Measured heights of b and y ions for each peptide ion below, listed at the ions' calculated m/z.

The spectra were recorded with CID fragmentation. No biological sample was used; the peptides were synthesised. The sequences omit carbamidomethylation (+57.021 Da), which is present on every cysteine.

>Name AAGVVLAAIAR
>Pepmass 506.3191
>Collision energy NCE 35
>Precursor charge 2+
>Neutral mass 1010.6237
# Mass  Abund  annotation
175.119  3  y1
200.103  6  b3
246.156  16  y2
299.171  38  b4
359.240  24  y3
398.240  34  b5
430.277  34  y4
435.282  5  y9^2
470.801  15  y10^2
501.314  22  y5
511.324  2  b6
582.361  29  b7
614.398  54  y6
653.398  22  b8
713.467  100  y7
766.482  15  b9
812.535  2  y8
837.519  8  b10
869.557  13  y9

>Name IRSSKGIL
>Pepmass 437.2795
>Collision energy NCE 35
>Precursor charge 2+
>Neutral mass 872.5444
# Mass  Abund  annotation
132.102  2  y1
245.186  3  y2
270.192  5  b2
286.679  6  b5^2
315.190  5  b6^2
371.732  100  b7^2
380.737  45  y7^2
430.302  2  y4
444.257  5  b4
517.334  2  y5
572.352  46  b5
604.366  5  y6
629.373  15  b6
742.457  8  b7

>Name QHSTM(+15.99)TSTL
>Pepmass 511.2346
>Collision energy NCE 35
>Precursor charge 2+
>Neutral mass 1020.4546
# Mass  Abund  annotation
233.150  15  y2
266.125  8  b2
320.182  5  y3
351.647  3  b6^2
353.157  3  b3
395.163  8  b7^2
421.229  10  y4
445.687  100  b8^2
447.205  10  y8^2
454.204  69  b4
568.265  5  y5
601.240  8  b5
702.288  13  b6
756.344  5  y7
789.320  13  b7
890.367  8  b8

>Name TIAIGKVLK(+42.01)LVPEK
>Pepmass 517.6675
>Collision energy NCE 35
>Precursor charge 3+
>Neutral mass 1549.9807
# Mass  Abund  annotation
187.108  14  y3^2
215.139  11  b2
286.176  3  b3
373.208  2  y3
399.260  2  b4
484.313  2  y8^2
576.871  11  y10^2
585.361  1  y5
633.413  10  y11^2
668.932  100  y12^2

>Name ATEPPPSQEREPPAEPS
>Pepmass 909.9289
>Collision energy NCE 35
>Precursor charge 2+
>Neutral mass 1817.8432
# Mass  Abund  annotation
597.288  10  y6
680.325  1  b7
726.330  2  y7
744.360  3  b14^2
759.365  100  y14^2
808.881  22  b15^2
823.886  2  y15^2
857.408  1  b16^2
874.410  1  y16^2
882.432  2  y8
1011.474  2  y9
1222.570  8  b11
1420.670  2  y13
1517.723  2  y14
1616.755  4  b15

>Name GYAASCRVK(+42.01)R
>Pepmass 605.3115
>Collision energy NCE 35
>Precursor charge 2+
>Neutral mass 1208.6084
# Mass  Abund  annotation
175.119  18  y1
221.092  49  b2
292.129  55  b3
345.224  20  y2
363.166  7  b4
380.716  4  y5^2
424.232  11  y6^2
433.203  5  b8^2
444.293  32  y3
450.198  5  b5
459.751  18  y7^2
495.269  26  y8^2
518.256  5  b9^2
576.801  8  y9^2
600.394  2  y4
610.229  2  b6
760.425  3  y5
766.330  25  b7
847.457  6  y6
865.398  23  b8
918.494  4  y7
989.531  1  y8
1035.504  100  b9

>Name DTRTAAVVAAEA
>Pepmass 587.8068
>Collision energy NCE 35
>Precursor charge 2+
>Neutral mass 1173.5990
# Mass  Abund  annotation
219.098  4  y2
290.135  3  y3
358.190  3  b7^2
361.172  8  y4
407.725  2  b8^2
443.243  12  b9^2
460.240  13  y5
474.231  2  b4
478.762  30  b10^2
530.293  55  y11^2
543.283  100  b11^2
545.268  5  b5
559.309  4  y6
616.305  3  b6
630.346  2  y7
701.383  1  y8
715.373  21  b7
814.442  22  b8
885.479  13  b9
956.516  18  b10

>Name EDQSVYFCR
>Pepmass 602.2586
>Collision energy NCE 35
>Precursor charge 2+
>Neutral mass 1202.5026
# Mass  Abund  annotation
335.150  9  y2
373.135  3  b3
460.167  2  b4
480.224  5  y7^2
482.218  31  y3
559.236  12  b5
645.281  100  y4
722.299  4  b6
744.350  9  y5
831.382  13  y6
869.368  1  b7
959.440  2  y7

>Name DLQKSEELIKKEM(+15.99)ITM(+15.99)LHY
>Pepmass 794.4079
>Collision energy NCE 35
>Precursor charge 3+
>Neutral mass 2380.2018
# Mass  Abund  annotation
319.140  12  y2
357.177  8  b3
415.698  8  b7^2
432.224  4  y3
485.272  12  b4
535.238  12  y8^2
572.304  17  b5
579.260  8  y4
592.830  12  b10^2
599.286  25  y9^2
656.877  33  b11^2
663.333  37  y10^2
680.307  33  y5
701.346  29  b6
719.875  37  y11^2
721.398  96  b12^2
776.417  100  y12^2
830.389  12  b7
840.939  12  y13^2
851.458  17  b14^2
901.982  12  b15^2
905.460  12  y14^2
940.427  17  y7
943.473  29  b8
948.976  87  y15^2
975.500  12  b16^2
1013.023  54  y16^2
1032.042  37  b17^2
1056.557  21  b9
1069.469  33  y8
1077.053  8  y17^2
1100.571  17  b18^2
1133.595  8  y18^2
1184.652  8  b10
1197.564  12  y9

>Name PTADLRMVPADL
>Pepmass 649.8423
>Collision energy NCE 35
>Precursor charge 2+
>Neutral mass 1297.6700
# Mass  Abund  annotation
247.129  2  y2
327.682  1  b6^2
385.172  4  b4
415.219  50  y4
442.737  2  b8^2
491.263  5  b9^2
498.256  1  b5
514.287  3  y5
515.273  1  y9^2
526.781  7  b10^2
584.295  39  b11^2
785.397  3  b7
801.429  3  y7
884.466  100  b8
914.513  6  y8
1029.540  2  y9
1052.556  3  b10
1100.577  4  y10
1167.583  1  b11